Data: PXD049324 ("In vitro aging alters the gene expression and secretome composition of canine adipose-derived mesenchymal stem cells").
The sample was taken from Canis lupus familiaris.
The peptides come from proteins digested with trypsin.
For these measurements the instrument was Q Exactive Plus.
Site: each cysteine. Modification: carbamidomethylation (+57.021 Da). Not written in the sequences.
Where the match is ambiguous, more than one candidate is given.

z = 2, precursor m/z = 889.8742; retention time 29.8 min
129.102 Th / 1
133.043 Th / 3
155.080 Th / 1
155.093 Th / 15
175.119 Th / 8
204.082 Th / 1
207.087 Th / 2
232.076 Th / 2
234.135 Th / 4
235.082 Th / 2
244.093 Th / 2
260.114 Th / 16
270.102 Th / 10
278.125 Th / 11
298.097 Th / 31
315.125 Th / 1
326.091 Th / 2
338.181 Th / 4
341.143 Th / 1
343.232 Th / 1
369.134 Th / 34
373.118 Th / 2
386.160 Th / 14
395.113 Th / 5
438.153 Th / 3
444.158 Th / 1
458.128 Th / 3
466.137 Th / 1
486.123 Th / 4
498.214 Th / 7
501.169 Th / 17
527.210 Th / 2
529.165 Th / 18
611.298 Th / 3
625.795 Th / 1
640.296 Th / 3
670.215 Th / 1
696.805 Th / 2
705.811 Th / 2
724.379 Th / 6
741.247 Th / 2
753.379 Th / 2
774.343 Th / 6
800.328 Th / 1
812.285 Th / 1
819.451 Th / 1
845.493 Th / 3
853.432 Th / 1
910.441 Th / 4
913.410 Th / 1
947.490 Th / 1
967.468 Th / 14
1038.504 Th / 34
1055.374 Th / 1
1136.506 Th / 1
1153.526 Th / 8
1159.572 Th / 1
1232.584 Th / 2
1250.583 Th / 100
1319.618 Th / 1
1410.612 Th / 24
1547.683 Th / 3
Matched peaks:
175.12	y(1)
338.18	y(2)
498.21	y(3)
611.30	y(4)
724.38	y(5)
853.43	y(6)
910.44	y(7)
967.47	y(8)
1038.50	y(9)
1153.53	y(10)
1250.58	y(11)
625.80	y(11)^2+
1410.61	y(12)
705.81	y(12)^2+
1547.68	y(13)
774.34	y(13)^2+
232.08	b(2)
369.13	b(3)
529.17	b(4)
741.25	b(6)
812.29	b(7)
1055.37	b(10)
1136.51	y(10)-NH3
1232.58	y(11)-H2O
696.81	y(12)-H2O^2+
204.08	a(2)
341.14	a(3)
501.17	a(4)
244.09	int DAG
270.10	int CH-CO
298.10	int CH
373.12	int CPD
444.16	int CPDA
458.13	int CHC
527.21	int PDAGGE
133.04	immonium C(cam)
Shortlist:
- ACHCPDAGGELICYR, 0.99
PTMs: only the fixed ones | Elemental formula: C72H111N23O24S3 | Explained intensity: 78% | Measured neutral mass: 1777.734 Da | Stretches of unproven order: A1-C2